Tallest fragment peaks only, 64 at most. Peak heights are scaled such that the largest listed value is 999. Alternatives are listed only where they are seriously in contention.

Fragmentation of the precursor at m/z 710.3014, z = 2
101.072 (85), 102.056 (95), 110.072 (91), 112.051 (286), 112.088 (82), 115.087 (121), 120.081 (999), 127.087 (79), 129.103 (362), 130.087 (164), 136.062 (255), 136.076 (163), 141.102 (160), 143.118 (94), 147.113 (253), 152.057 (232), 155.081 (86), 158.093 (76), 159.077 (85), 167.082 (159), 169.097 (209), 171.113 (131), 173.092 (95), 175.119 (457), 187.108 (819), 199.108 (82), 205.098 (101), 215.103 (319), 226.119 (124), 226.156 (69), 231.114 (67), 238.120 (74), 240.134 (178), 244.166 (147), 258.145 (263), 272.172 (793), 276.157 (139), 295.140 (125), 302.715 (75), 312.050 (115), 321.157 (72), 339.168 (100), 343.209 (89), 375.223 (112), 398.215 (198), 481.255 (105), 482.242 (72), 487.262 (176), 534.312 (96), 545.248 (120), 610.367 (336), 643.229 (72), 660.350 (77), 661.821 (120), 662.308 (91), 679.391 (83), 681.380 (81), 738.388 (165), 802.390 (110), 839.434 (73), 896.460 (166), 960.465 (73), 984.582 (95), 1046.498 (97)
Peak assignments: 175.119: y1 +R, 272.172: y2 +P, 643.229: y5 +M(ox)GS(ph), 215.103: b2 +DV, 158.093: y1-NH3, 398.215: y4-H3PO4, 545.248: y5-H3PO4, 802.390: y8-H3PO4, 960.465: y10-H3PO4, 187.108: a2, 240.134: internal-GSI-H2O, 258.145: internal-GSI, 112.088: R-NH3 immonium, 120.081: F immonium
Assignment: DVFGTGSIM(ox)GS(ph)PR - 0.99
Molecular formula: C56H91N16O23PS
Precursor mass error: -1.3 ppm
Backbone bonds with an ion: 4 of 12
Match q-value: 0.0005
Protein: Hpc2-related domain-containing protein (NCU11000, V5IKG1)
Position in protein: 184-196
Protein's organism: Neurospora crassa
Order not fixed by the main ion series: D1-V2, F3-I8, M9-S11

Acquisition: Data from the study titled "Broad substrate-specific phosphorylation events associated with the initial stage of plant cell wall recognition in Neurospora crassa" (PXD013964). The sample comes from Neurospora crassa. Experimental condition: strain: FGSC 2489; genotype: wild type; medium: Vogel's salts, pre-grown on 2% sucrose; treatment: D-xylose; dose: 2 mM; time: 2 minute; extract: IMAC phosphopeptide enrichment. The proteins underwent trypsin digestion. The instrument used was Q Exactive.